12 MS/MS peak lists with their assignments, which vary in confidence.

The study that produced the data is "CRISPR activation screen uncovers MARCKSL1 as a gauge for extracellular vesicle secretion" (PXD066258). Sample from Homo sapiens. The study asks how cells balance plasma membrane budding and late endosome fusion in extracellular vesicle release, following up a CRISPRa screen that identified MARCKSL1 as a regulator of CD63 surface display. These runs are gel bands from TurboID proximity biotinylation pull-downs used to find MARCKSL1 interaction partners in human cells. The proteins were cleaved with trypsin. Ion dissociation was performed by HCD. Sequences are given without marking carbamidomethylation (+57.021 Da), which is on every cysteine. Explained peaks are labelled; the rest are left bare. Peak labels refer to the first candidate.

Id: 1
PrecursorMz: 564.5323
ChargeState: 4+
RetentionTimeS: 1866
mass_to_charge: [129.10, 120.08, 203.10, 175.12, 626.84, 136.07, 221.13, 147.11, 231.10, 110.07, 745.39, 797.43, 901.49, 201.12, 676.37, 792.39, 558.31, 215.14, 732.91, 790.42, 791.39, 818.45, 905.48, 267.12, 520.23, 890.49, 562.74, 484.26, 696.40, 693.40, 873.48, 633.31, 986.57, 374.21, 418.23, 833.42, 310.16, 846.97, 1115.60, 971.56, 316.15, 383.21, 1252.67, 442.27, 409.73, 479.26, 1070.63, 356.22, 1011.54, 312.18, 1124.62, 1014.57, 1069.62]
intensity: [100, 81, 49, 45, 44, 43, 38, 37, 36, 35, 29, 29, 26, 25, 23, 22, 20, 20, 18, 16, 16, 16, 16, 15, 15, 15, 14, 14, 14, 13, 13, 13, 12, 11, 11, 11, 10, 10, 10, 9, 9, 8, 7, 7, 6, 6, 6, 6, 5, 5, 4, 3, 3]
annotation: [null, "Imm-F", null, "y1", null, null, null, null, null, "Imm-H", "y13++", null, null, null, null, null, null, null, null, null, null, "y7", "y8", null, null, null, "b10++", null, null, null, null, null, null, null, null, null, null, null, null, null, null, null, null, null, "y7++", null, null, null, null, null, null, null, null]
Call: KDHAQGETPCLLSPALFQSR
P(correct): 0.85
Other possibilities: another sequence or form (0.15)
Calculated monoisotopic mass: 2254.1165 Da
Intensity explained: 23%
Bonds covered: 5 of 19
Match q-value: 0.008
Protein's organism: Homo sapiens
Neutral mass: 2254.100 Da

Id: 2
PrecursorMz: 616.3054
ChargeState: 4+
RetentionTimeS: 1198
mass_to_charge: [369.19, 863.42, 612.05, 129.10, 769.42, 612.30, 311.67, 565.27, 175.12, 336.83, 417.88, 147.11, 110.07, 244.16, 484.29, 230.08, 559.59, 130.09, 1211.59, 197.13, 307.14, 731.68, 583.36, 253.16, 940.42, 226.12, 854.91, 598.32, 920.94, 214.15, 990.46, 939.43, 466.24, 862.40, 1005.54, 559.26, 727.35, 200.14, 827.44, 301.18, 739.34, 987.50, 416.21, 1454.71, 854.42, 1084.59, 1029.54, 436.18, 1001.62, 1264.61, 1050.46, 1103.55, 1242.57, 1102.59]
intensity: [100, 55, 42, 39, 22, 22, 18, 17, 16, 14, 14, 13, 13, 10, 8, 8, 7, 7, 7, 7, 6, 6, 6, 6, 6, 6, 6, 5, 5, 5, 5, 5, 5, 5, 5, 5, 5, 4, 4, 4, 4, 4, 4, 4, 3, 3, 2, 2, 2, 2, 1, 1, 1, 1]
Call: not identified
Neutral mass: 2461.192 Da

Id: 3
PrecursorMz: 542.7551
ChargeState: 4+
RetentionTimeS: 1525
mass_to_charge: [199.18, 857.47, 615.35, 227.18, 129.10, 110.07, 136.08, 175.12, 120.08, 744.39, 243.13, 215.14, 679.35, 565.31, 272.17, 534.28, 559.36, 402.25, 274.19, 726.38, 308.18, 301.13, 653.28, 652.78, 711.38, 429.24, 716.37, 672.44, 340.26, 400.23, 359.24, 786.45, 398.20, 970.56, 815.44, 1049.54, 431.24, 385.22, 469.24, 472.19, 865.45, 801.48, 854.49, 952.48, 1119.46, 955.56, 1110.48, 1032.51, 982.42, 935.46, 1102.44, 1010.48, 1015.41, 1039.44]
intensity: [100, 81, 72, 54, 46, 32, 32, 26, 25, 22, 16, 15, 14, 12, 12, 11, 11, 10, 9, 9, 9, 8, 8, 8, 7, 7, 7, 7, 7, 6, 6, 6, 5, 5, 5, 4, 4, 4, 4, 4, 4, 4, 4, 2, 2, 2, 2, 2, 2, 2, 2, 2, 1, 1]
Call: no reliable match
Neutral mass: 2166.991 Da

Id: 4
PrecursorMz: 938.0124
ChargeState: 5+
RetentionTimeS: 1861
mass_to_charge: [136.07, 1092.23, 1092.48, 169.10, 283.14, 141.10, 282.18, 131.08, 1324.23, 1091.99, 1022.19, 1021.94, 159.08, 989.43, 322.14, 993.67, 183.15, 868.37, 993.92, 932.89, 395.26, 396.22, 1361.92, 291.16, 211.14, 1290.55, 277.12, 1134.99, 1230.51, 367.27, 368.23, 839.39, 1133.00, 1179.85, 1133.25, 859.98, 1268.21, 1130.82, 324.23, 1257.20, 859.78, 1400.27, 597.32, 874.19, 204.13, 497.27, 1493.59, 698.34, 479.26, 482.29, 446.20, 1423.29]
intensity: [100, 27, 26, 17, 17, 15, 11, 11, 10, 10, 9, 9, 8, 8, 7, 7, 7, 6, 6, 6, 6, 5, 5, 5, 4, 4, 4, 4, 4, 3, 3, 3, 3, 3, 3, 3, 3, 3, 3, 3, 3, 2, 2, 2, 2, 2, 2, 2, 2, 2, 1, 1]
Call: unidentified
Neutral mass: 4685.026 Da

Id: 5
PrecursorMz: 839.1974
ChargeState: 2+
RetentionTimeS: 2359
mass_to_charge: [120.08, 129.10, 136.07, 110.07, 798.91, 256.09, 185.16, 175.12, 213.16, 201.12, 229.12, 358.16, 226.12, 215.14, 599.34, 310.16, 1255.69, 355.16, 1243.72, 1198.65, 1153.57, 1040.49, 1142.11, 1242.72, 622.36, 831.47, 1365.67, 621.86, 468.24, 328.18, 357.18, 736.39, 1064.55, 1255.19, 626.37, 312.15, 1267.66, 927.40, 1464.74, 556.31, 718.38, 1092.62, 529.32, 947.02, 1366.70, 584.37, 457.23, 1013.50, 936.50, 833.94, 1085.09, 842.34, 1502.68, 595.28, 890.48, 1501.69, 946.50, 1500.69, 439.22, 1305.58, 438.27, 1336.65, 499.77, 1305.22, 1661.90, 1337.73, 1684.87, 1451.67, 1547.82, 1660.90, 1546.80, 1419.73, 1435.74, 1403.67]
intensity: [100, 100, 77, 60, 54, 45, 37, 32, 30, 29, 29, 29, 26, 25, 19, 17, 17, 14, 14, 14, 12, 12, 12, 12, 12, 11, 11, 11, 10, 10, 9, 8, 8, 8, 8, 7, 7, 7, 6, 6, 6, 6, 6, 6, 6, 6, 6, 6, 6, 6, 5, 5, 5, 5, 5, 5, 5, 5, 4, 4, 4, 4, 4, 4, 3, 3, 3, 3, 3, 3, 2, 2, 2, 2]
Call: no peptide assigned
Neutral mass: 1676.380 Da

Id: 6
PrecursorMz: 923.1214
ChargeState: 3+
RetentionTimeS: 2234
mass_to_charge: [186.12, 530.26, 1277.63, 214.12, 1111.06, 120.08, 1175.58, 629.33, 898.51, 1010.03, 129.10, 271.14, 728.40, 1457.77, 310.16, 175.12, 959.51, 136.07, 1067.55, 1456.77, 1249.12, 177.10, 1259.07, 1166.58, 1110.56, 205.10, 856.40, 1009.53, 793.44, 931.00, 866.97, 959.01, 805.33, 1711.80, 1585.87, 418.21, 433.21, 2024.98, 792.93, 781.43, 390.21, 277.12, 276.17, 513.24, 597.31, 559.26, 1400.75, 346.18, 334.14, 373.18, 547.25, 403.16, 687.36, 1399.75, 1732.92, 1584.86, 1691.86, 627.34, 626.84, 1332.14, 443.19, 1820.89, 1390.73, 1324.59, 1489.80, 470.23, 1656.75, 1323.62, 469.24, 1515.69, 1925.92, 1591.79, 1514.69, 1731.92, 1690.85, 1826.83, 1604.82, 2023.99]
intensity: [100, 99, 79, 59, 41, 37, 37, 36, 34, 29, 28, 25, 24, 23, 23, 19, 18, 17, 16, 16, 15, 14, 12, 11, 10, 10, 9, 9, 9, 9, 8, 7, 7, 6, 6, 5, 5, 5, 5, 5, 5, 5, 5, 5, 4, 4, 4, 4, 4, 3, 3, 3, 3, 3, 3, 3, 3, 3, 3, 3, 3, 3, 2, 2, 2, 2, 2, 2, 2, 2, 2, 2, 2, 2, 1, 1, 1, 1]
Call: unidentified
Neutral mass: 2766.342 Da

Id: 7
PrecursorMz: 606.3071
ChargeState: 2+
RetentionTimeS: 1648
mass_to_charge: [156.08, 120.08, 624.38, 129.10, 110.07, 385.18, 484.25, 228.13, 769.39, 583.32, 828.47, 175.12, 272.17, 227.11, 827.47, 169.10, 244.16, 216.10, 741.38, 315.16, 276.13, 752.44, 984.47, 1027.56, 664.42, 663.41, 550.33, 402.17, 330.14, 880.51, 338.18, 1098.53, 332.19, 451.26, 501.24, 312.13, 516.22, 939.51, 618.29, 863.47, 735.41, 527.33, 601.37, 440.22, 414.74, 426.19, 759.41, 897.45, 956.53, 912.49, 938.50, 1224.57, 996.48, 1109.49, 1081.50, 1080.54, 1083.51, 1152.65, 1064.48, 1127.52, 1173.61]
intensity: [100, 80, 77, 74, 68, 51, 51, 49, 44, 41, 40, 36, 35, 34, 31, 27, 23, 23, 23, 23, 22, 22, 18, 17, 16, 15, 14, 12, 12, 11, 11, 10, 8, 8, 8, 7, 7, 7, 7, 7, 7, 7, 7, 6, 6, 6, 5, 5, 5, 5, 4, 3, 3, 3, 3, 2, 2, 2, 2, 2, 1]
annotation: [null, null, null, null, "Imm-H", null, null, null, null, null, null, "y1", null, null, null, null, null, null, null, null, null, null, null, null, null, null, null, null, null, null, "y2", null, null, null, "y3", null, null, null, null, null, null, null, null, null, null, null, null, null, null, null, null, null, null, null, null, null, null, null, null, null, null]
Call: KSMVQHYYR
P(correct): 0.60
Other possibilities: another sequence or form (0.40)
Neutral mass: 1210.600 Da

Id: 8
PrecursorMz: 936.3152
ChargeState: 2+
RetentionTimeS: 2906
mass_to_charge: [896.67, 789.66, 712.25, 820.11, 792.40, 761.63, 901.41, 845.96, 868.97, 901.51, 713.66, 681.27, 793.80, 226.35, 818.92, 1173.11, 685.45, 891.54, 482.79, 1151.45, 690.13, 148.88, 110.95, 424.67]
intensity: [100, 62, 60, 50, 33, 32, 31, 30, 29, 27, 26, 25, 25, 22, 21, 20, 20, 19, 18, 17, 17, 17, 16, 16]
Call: no reliable match
Neutral mass: 1870.616 Da

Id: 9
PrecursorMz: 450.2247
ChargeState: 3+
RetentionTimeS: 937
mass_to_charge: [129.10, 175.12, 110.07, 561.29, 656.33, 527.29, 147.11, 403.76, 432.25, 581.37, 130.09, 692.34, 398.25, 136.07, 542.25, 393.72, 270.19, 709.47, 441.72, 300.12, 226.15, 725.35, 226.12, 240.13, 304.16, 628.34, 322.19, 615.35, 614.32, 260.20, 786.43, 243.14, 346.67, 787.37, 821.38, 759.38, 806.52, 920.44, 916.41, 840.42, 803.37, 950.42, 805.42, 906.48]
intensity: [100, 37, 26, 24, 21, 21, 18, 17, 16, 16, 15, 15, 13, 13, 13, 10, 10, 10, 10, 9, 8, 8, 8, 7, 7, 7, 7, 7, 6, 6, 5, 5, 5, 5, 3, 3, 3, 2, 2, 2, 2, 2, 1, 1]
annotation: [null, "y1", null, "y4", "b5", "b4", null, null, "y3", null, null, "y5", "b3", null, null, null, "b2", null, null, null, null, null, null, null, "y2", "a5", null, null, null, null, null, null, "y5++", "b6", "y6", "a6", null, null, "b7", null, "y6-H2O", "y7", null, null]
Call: RIQEEMEKER selected as M+1
P(correct): 0.90
Calculated monoisotopic mass: 1346.6612 Da
Intensity explained: 37%
Bonds covered: 8 of 9
Neutral mass: 1347.652 Da (M+1 peak)

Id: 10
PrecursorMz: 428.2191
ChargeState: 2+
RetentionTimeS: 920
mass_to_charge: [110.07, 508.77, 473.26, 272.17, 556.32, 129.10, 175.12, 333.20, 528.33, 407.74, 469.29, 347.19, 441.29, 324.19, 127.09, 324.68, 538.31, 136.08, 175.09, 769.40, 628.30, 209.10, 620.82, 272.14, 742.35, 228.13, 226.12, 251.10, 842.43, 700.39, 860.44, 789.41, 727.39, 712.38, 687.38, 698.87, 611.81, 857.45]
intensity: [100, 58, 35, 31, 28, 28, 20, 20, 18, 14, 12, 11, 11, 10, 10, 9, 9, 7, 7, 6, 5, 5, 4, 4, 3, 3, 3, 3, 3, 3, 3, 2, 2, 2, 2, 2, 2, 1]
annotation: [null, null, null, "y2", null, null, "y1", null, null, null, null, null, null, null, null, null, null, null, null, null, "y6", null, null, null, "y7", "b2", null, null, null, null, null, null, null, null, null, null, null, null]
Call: INSGPDPR
P(correct): 0.55
Other possibilities: another sequence or form (0.45)
Neutral mass: 854.424 Da

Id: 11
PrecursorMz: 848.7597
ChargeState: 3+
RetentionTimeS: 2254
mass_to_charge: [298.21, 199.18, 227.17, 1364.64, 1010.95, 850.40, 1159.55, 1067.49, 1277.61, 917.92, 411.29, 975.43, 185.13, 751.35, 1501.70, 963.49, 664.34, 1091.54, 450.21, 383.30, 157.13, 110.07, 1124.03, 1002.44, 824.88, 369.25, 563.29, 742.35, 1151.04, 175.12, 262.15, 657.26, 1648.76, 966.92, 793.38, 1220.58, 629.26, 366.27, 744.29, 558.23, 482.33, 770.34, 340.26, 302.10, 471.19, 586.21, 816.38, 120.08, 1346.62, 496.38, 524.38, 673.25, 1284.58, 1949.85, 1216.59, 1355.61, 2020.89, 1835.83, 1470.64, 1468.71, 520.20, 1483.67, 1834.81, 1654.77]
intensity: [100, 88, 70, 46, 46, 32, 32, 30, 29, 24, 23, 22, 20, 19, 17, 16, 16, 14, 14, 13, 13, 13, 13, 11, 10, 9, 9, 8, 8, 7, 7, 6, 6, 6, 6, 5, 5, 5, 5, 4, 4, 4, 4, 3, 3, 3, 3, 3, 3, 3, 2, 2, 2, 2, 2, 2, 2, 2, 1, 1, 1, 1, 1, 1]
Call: none found
Neutral mass: 2543.257 Da

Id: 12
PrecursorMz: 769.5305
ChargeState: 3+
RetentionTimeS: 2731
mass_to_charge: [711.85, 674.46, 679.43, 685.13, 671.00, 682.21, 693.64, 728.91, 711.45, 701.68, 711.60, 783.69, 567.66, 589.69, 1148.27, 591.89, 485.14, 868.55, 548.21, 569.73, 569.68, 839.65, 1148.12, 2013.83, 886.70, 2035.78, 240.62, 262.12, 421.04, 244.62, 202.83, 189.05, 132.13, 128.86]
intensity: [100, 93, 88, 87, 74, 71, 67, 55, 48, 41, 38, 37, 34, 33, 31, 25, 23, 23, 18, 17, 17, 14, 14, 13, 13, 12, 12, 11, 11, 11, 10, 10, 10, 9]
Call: unidentified
Neutral mass: 2305.570 Da